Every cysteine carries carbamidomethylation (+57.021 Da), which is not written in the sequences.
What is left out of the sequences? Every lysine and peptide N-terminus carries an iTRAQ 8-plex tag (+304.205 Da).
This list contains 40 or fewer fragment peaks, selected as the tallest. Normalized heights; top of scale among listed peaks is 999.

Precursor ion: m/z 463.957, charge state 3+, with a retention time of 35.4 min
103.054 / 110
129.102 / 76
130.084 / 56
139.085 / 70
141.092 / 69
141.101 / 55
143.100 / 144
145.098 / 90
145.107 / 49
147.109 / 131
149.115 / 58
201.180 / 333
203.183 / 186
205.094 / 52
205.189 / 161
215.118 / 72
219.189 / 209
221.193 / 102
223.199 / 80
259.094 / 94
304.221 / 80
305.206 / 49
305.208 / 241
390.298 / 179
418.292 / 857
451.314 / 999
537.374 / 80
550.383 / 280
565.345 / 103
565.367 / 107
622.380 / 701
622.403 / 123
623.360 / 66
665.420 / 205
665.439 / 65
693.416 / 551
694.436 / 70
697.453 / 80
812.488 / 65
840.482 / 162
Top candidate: LFGAFVK (0.99)
Modified residues: only the fixed ones
Formula: C54[13C]14H108N14[15N]2O14
Calculated mass: 1388.8641 Da
Intensity explained: 60%
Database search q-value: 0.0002
Order taken from the database: F2-G3
Explained peaks: 205.094 internal FG, 305.208 whole tag, 390.298 a1, 418.292 b1, 451.314 y1, 550.383 y2, 622.380 b3, 665.420 a4, 693.416 b4, 697.453 y3, 812.488 a5, 840.482 b5

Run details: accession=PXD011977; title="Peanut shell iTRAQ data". In terms of species, the sample is from Arachis hypogaea. Conditions of this sample: run type: fraction series; material: shell; extract: high-pH reversed-phase peptide fraction; itraq channels: mixed treatment conditions. Protein digestion was performed with trypsin. The instrument in this experiment was TripleTOF 5600.